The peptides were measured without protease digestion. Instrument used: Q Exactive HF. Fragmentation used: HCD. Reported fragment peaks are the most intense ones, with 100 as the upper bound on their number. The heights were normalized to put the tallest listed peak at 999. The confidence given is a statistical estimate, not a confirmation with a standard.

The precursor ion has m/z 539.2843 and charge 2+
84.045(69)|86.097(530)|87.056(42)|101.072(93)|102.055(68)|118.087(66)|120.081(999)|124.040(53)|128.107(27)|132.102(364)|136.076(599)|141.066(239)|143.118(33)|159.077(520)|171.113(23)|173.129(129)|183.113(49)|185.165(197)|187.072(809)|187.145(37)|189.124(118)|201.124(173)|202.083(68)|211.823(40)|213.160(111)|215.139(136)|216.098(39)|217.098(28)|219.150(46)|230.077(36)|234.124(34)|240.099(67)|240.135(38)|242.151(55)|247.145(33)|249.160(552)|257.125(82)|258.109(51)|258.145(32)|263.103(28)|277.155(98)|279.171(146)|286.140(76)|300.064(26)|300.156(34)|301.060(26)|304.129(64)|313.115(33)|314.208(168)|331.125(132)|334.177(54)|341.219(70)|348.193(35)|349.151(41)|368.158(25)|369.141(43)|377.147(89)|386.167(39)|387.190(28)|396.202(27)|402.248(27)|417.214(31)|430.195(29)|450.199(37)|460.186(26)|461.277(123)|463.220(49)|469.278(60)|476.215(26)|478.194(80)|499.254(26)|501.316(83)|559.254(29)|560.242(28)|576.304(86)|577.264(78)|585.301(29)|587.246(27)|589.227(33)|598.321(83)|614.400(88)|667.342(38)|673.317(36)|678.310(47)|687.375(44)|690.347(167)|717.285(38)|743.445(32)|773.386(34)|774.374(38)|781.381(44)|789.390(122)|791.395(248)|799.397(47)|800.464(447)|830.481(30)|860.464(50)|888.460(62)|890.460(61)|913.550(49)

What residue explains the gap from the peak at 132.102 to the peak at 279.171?
The observed gap, 147.069, agrees with the residue mass of phenylalanine (F), 147.068.

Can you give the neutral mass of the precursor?
1076.554 Da [(m/z − 1.00728) × 2].

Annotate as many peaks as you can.
y1 +L at 132.102; y2 +F at 279.171; b2 +VL at 213.160; b3 +Q at 341.219; b4 +Q at 469.278; b5 +E at 598.321; b7 +SN at 799.397; y4-17 at 463.220; b6-18 at 667.342; b7-18 at 781.381; a2 at 185.165; int. ESN-18 at 313.115; int. ESN at 331.125; int. SNF at 349.151; int. QQE-18 at 368.158; int. QQE at 386.167; int. ESNF at 478.194; int. LQQE at 499.254; immonium E-18 at 84.045; immonium L/I at 86.097; immonium N at 87.056; immonium Q at 101.072; immonium E at 102.055; immonium F at 120.081

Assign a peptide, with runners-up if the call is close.
* VLQQESNFL, probability 99%

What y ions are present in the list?
y1 and y2.

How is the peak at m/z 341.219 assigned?
m/z: 341.219 | Ion: b3 | Description: the first 3 residues (VLQ), charge 1+

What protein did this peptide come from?
Claspin (CLSPN, Q9HAW4), residues 427 to 435.